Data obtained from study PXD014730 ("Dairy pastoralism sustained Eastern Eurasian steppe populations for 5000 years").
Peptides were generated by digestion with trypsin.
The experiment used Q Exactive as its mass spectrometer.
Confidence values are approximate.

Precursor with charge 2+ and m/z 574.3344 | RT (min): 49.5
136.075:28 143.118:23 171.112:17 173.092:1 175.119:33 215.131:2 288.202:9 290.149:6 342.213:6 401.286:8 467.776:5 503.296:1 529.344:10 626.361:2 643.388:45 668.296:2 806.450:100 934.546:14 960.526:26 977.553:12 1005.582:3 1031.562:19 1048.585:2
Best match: VNKYNQLLR
Match probability: 99%
PTMs: none
Mass error: +2.9 ppm
Matched intensity: 75%
Cleavages seen: 8 of 8
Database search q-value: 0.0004
Marked peaks: 136.075 [Y immonium]; 175.119 [y1]; 288.202 [y2]; 342.213 [b3]; 401.286 [y3]; 467.776 [y7^2]; 529.344 [y4]; 626.361 [y5-17]; 643.388 [y5]; 806.450 [y6]; 934.546 [y7]; 1031.562 [y8-17]; 1048.585 [y8]